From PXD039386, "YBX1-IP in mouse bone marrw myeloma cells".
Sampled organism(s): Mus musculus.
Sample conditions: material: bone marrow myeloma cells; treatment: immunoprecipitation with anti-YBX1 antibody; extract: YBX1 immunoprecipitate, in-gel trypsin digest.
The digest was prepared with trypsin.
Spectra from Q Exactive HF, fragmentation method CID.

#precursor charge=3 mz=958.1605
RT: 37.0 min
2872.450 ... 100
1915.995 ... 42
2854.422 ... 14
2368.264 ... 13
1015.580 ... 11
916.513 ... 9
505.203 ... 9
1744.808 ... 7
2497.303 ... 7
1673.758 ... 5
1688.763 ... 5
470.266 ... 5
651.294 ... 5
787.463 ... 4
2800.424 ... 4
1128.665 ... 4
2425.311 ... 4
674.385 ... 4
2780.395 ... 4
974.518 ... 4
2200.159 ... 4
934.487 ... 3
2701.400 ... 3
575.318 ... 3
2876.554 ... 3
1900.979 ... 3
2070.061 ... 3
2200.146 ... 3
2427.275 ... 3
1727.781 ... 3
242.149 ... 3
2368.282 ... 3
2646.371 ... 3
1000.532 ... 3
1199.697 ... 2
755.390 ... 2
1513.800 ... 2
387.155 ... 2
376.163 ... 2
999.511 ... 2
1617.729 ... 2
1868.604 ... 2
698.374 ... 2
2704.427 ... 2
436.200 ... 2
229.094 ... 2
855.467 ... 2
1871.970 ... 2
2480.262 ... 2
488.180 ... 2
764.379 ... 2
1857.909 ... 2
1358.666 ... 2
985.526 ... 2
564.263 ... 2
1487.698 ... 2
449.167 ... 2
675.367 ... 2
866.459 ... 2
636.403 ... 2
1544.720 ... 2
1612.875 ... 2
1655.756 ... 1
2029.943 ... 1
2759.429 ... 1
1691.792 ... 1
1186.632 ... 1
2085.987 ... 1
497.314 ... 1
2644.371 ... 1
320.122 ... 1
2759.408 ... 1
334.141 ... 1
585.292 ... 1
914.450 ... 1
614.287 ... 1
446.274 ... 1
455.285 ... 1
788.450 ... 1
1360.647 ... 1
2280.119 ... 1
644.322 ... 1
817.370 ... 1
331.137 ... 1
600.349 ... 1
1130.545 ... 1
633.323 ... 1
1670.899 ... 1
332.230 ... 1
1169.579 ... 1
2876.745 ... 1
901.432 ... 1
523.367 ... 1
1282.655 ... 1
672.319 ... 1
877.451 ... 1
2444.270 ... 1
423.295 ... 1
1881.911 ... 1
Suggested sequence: (cam)-NGFEPASLKEEVGEEAIVELVENGKK (moderate)
Peak labels: 229.094 is b2, 332.230 is y3, 334.141 is int(GFE), 376.163 is b3, 387.155 is int(GEEA), 446.274 is y4, 455.285 is int(IVEL), 488.180 is b4-NH3, 505.203 is b4, 575.318 is y5, 600.349 is y11^2, 674.385 is y6, 787.463 is y7, 916.513 is y8, 1000.532 is y18^2, 1015.580 is y9, 1128.665 is y10, 1130.545 is b10, 1199.697 is y11, 1358.666 is b12, 1544.720 is b14, 1655.756 is b15-H2O, 1673.758 is b15, 1727.781 is b16-NH3, 1744.808 is b16, 1857.909 is b17, 1871.970 is y17, 2085.987 is b19, 2200.159 is y20, 2280.119 is b21-H2O, 2368.264 is y22, 2480.262 is y23-NH3, 2497.303 is y23, 2644.371 is y24, 2701.400 is y25, 2872.450 is prec